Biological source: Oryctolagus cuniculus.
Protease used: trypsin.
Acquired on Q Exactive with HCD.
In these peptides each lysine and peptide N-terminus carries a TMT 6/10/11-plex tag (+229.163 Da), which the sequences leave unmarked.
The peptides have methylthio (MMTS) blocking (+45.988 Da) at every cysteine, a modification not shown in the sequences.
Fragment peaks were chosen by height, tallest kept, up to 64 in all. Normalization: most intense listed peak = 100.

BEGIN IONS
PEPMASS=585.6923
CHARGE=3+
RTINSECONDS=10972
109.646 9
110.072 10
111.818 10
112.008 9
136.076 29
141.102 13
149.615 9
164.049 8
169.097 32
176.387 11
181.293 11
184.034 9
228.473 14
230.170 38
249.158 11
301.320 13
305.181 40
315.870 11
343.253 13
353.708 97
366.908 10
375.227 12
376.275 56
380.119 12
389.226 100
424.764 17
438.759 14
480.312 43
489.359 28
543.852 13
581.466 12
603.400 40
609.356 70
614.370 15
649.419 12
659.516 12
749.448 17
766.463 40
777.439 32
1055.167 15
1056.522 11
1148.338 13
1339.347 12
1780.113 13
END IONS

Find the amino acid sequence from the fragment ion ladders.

Given a precursor m/z of 585.6923 and a charge of 3+, the neutral mass equals 1754.055 Da.

Take water plus a proton (19.018) as the start and read the y series from the C-terminus:
y1 376.275: +357.257 = K(+229.16)
y2 489.359: +113.084 = L/I
y3 603.400: +114.041 = N
y4 766.463: +163.063 = Y
The whole peptide (MH+) lies 988.60 above the last y ion, matching a gap of unknown composition

b series from the N-terminal end, starting value H+ (1.007):
b1 343.253: +342.246 = L/I with the terminal +229.16
b2 480.312: +137.059 = H
b3 609.356: +129.044 = E
b5 777.439: +168.083 = a gap, perhaps A + P

Across the two ladders, b 777.439 to the complement of y 766.463: 212.17 = a gap, perhaps L/I + V

Together the steps give LHE[168.083][212.17]YNLK, with each open stretch written as its mass. Read L as L or I.

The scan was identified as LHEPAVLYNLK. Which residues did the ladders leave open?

168.083 = PA (calculated 168.090)
212.17 = VL (calculated 212.152)
The whole peptide comes to 1754.050 Da, against 1754.055 measured.

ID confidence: 99%
Peak labels:
| m/z | ion |
|---|---|
| 110.072 | imm(H) |
| 136.076 | imm(Y) |
| 141.102 | int(PA-CO) |
| 169.097 | int(PA) |
| 230.170 | tag ion |
| 305.181 | b3(2+) |
| 343.253 | b1 |
| 353.708 | b4(2+) |
| 376.275 | y1 |
| 389.226 | b5(2+) |
| 438.759 | b6(2+) |
| 480.312 | b2 |
| 489.359 | y2 |
| 603.400 | y3 |
| 609.356 | b3 |
| 749.448 | a5 |
| 766.463 | y4 |
| 777.439 | b5 |